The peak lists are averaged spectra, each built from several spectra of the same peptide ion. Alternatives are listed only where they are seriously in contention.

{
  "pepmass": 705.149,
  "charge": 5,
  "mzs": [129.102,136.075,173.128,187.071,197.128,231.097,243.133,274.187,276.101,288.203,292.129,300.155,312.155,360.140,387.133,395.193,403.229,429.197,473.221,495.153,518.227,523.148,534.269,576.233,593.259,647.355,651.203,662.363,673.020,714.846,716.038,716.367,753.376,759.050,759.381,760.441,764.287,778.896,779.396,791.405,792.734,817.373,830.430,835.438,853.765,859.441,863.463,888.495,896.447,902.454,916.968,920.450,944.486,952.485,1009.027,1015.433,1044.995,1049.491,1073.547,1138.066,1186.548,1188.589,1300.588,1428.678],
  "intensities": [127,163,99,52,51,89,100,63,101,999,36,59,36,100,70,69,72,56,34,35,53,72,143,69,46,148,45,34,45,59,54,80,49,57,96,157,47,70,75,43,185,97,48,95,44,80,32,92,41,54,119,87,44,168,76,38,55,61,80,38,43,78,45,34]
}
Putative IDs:
#1 ADLEM[+15.9949]QIESLTEELAYLKKNHEEEMKDLR (0.98)
Modified residues: oxidation on M5 | Theoretical neutral mass: 3520.7066 Da | Matched intensity: 72% | From protein: Keratin, type I cytoskeletal 10 (KRT10, P13645) | Organism: Homo sapiens | Order not shown by the fragments: A1-D2, Q6-I7, M25-K26, L28-R29
Peak annotations: y(2) +LR (288.20), y(3) +D (403.23), y(5) +MK (662.36), y(6) +E (791.41), y(7) +E (920.45), y(8) +E (1049.49), y(9) +H (1186.55), y(10) +N (1300.59), y(11) +K (1428.68), y(11) 2+ (714.85), y(12) 2+ +K (778.90), y(13) 2+ +L (835.44), y(14) 2+ +Y (916.97), y(15) 2+ +A (952.49), y(16) 2+ +L (1009.03), y(16) 3+ (673.02), y(17) 2+ +E (1073.55), y(17) 3+ (716.04), y(18) 2+ +E (1138.07), y(18) 3+ (759.05), y(19) 2+ +T (1188.59), y(19) 3+ (792.73), y(20) 3+ +L (830.43), y(21) 3+ +S (859.44), y(22) 3+ +E (902.45), b(2) +AD (187.07), b(3) +L (300.16), b(4) +E (429.20), b(5) +M[+15.9949] (576.23), b(7) +QI (817.37), b(20) 3+ (779.40), b(7)-CH4SO (753.38), b(9)-H2O (1015.43), int. TE (231.10), int. LE (243.13), int. M[+15.9949]Q (276.10), int. TEE (360.14), int. LTEE (473.22), int. LEM[+15.9949]Q (518.23), immonium Y (136.08), y(17) 3+ iso1 (716.37), y(18) 3+ iso1 (759.38)

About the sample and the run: Biological source: Homo sapiens. Fragmentation mode: HCD.